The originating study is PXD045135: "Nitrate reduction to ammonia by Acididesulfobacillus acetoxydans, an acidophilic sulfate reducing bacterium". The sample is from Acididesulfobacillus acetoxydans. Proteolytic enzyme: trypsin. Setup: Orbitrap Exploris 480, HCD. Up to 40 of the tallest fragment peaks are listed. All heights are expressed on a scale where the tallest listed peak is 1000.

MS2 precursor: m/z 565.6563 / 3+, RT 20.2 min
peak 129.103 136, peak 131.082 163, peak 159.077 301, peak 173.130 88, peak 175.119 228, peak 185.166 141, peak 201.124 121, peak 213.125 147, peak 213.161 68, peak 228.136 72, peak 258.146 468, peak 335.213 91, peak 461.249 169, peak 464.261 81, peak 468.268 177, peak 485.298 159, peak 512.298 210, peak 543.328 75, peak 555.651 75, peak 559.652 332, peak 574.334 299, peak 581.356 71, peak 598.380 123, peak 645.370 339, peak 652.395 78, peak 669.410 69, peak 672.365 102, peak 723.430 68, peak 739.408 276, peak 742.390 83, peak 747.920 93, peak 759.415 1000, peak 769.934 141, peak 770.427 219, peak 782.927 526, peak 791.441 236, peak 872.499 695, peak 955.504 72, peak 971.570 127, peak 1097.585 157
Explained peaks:
175.12 y1+ +R
485.30 y4+ +GPR
598.38 y5+ +I
335.21 y6++ +A
512.30 y9++ +PWA
747.92 y13++
791.44 y14++ +S
201.12 b2+ +IS
543.33 b5+ +SVR
672.37 b6+ +E
955.50 b8+ +PW
1097.59 b10+ +AA
468.27 y4-NH3+
581.36 y5-NH3+
652.40 y6-NH3+
723.43 y7-NH3+
739.41 y13-NH3++
782.93 y14-NH3++
173.13 a2+
559.65 p-H2O+++
Interpretation: ISSVREPWAAIGPRR [very high, 99%]
Calculated mass: 1693.9376 Da | Bonds covered: 9 of 14 | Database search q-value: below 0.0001 | Species: Acididesulfobacillus acetoxydans | Precursor neutral mass: 1693.947 Da | Residues the ladder does not order: S3-R5, P7-W8, G12-R14
Probable second peptide in the scan: SAVLNALNTAR/2 at m/z 565.32, with b2+ 159.08, b3+ 258.15, y4+ 461.25, y5+ 574.33, y6+ 645.37, y7+ 759.42, y8+ 872.50, y9+ 971.57